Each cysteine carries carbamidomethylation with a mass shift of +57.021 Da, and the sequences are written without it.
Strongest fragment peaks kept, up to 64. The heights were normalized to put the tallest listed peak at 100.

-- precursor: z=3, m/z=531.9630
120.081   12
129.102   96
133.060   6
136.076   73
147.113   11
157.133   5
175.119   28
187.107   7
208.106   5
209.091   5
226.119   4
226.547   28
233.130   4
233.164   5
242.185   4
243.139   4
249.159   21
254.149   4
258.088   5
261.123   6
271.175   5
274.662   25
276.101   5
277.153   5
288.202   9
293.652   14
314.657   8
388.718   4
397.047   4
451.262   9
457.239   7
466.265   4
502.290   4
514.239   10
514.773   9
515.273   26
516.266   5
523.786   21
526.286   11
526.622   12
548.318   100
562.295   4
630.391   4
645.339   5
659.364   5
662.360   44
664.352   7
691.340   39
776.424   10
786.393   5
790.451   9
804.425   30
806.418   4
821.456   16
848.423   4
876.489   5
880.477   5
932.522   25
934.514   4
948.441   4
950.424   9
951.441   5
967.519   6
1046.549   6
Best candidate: YIREELKNPYIR
Assignment confidence: 0.99
Mods: none | Molecular formula: C73H116N20O20 | Error: -0.2 ppm | Matched intensity: 62% | Bond coverage: 9 of 11 | From protein: Response regulator containing a CheY-like receiver domain and an HD-GYP domain (Ferpe_1933, H9UEN9) | Location: 89-100 | Species: Fervidobacterium pennivorans | Measured neutral mass: 1592.867 Da | Order not fixed by the main ion series: Y1-I2, R3-E4
Peak annotations:
548.318  y4
136.076  Imm-Y
662.360  y5
691.340  b5
804.425  b6
175.119  y1
515.273  b8-NH3++
274.662  y4++
932.522  b7
249.159  a2
523.786  b8++
526.622  precursor-NH3+++ isotope
526.286  precursor-NH3+++
776.424  a6
451.262  y3
514.773  b8-H2O++
288.202  y2
790.451  y6
1046.549  b8
261.123  int. PY
659.364  y10++
271.175  y2-NH3
645.339  y5-NH3
277.153  b2
242.185  int. LK
562.295  b4
233.130  int. PY-CO

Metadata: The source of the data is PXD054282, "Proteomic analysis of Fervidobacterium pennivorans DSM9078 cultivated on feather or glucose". This sample is of Fervidobacterium pennivorans DSM 9078 origin. The sample: strain: DSM 9078; genome: CP003260. Digestion: trypsin. The instrument in this experiment was Orbitrap Exploris 480.